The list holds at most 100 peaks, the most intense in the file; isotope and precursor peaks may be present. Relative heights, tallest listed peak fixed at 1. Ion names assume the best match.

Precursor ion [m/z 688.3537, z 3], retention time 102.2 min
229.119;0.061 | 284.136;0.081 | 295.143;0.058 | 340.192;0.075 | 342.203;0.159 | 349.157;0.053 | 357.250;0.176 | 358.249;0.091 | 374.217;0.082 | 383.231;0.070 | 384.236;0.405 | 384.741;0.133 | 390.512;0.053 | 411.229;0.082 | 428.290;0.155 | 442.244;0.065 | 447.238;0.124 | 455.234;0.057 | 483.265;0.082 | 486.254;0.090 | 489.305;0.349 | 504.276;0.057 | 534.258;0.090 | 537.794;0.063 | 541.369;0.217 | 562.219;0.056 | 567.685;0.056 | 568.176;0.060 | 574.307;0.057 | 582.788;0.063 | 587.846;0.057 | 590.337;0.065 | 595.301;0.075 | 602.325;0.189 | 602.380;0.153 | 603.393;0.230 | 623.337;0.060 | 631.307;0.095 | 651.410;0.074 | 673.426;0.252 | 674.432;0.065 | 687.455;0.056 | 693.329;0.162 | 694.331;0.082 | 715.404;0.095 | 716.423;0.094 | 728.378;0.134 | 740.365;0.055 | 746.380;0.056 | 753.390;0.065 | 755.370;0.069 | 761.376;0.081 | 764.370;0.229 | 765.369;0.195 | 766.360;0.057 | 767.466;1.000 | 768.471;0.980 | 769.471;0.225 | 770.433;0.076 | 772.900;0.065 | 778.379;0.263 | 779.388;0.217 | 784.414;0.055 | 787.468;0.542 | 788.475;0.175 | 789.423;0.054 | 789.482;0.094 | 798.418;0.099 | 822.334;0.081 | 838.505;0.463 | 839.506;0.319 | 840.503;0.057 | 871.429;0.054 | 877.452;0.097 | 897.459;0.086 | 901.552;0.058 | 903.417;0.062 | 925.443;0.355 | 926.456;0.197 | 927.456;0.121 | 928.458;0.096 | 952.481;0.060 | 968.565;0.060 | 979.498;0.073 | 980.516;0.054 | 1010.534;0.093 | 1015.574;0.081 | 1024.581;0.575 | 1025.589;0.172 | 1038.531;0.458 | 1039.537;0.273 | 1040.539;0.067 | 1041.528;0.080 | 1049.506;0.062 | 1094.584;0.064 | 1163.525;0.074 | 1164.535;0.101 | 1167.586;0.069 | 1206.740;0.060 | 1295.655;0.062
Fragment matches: b_2+ at 229.119, b_3+ at 342.203, y_5+ at 489.305, b_5+ at 602.325, y_6+ at 602.380, b_6-CH4SO+ at 651.410, y_7+ at 673.426, y_7+ isotope at 674.432, b_6+ at 715.404, y_8-NH3+ at 770.433, b_7-H2O+ at 784.414, y_8+ at 787.468, y_8+ isotope at 788.475, y_8+ 2nd isotope at 789.482, y_10+ at 1015.574, b_10+ at 1163.525, b_10+ isotope at 1164.535
Peptide: DILLM(+15.99)LSDMDINAIAGTLK
Conf.: high, 90%
Modifications: oxidation on M5 | Theoretical neutral mass: 2062.0690 Da | Precursor mass error: -14.4 ppm | Explained intensity: 18% | Protein: Active breakpoint cluster region-related protein (ABR, Q12979) | Protein positions: 704-722 | Species: Homo sapiens | Precursor neutral mass: 2062.039 Da | Order not shown by the fragments: D1-I2, L4-M5, S7-M9, A15-K19

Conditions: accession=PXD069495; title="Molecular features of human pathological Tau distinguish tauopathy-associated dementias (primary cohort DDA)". Taxonomy: Homo sapiens. Sample conditions: material: cerebral cortex; clinical group: chronic traumatic encephalopathy; extract: sarkosyl-insoluble fraction. Enzyme: trypsin. Spectra were acquired on timsTOF Pro.